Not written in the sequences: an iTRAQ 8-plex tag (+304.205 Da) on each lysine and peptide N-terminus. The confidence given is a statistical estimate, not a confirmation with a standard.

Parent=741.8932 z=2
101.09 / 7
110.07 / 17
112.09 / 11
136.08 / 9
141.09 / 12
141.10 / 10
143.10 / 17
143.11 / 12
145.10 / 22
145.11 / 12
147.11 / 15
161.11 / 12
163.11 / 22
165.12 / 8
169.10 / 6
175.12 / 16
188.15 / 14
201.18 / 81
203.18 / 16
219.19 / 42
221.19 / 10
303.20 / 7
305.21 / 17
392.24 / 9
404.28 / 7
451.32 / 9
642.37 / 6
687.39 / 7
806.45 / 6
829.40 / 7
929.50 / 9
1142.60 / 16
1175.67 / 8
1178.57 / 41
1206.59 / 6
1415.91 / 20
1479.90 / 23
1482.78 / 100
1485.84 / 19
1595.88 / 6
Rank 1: SYVTTSTRTY (prob. 40%)
Matched peaks: immonium R-NH3 112.09; immonium Y 136.08; tag ion 305.21; b1 392.24; y7 829.40; parent 1482.78

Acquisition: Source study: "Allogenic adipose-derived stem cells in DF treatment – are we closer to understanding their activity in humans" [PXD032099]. Organism(s): Homo sapiens. Conditions of this sample: material: wound scraping; clinical group: neuropathic diabetic foot ulcer. Digestion: trypsin. Instrument of acquisition: Q Exactive. Charge deconvolution was applied to those fragments whose charge was readable.